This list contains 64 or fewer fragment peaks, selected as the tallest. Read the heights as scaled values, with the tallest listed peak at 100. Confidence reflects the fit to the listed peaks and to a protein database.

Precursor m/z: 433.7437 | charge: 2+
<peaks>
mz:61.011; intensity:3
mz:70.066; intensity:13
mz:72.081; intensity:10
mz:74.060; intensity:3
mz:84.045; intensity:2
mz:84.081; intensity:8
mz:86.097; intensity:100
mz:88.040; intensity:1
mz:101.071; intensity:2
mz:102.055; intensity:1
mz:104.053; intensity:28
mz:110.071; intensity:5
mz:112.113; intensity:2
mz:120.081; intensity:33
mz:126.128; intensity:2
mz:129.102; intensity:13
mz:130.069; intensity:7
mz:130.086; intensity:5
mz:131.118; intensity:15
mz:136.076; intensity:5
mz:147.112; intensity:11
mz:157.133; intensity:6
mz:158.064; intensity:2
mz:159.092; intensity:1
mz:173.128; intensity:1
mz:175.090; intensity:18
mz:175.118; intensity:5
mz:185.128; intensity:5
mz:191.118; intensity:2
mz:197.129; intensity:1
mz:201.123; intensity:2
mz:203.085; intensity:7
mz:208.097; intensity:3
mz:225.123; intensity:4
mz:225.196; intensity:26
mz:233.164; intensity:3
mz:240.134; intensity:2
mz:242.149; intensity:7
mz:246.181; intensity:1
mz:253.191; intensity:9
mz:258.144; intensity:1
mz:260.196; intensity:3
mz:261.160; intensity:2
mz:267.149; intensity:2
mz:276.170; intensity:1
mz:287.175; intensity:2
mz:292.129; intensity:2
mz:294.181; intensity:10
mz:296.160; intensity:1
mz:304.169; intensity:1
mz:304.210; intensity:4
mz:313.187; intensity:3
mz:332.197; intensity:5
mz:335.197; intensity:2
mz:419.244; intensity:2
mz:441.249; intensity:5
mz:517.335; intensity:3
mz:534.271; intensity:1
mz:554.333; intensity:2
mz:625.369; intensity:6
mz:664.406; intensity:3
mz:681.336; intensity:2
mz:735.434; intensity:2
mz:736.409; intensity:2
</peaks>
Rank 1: MAFGSLLK [70%]; or another sequence or form [30%]
Ion assignments: 86.097 L/I immonium | 120.081 F immonium | 104.053 M immonium | 175.090 a(2) | 129.102 y(1)-H2O | 147.112 y(1) | 84.081 K-NH3 immonium | 203.085 b(2) | 130.086 y(1)-NH3 | 664.406 y(6) | 260.196 y(2) | 517.335 y(5) | 735.434 y(7) | 240.134 int GSL-H2O | 201.123 int SL | 292.129 int FGS | 258.144 int GSL | 173.128 int SL-CO

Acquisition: Species listed for the study: Callithrix jacchus and Mus musculus. Protein digestion was performed with trypsin. Peptides were fragmented with HCD and the spectra were recorded on Q Exactive HF-X.